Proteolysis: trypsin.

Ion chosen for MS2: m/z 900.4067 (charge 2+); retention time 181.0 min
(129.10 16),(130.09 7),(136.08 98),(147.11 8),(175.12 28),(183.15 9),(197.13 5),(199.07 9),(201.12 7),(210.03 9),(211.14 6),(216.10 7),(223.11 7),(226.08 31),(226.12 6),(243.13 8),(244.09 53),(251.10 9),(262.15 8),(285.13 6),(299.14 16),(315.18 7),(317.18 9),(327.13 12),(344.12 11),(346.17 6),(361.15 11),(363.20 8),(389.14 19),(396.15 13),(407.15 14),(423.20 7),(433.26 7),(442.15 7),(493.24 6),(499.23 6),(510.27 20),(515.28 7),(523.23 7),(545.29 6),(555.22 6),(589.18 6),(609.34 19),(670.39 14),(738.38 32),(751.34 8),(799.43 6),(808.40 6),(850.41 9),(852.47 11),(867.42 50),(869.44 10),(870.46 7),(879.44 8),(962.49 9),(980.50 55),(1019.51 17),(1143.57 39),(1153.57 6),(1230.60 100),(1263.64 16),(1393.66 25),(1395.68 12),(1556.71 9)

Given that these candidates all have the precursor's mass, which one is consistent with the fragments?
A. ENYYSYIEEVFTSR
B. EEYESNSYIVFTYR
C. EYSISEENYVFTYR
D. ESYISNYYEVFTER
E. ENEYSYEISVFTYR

A, which is ENYYSYIEEVFTSR. b and y ions with a match: 14 for A, 1 for B, 3 for C, 2 for D and 3 for E.

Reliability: confident, 99%
Assigned peaks: {"175.12": "y1 +R", "262.15": "y2 +S", "363.20": "y3 +T", "510.27": "y4 +F", "609.34": "y5 +V", "738.38": "y6 +E", "867.42": "y7 +E", "980.50": "y8 +I", "1143.57": "y9 +Y", "1230.60": "y10 +S", "1393.66": "y11 +Y", "1556.71": "y12 +Y", "244.09": "b2 +EN", "407.15": "b3 +Y", "346.17": "y3-NH3", "493.24": "y4-NH3", "962.49": "y8-H2O", "226.08": "b2-H2O", "389.14": "b3-H2O", "216.10": "a2", "223.11": "int YS-CO", "243.13": "int IE", "251.10": "int YS", "299.14": "int YY-CO", "327.13": "int YY", "136.08": "Y immonium"}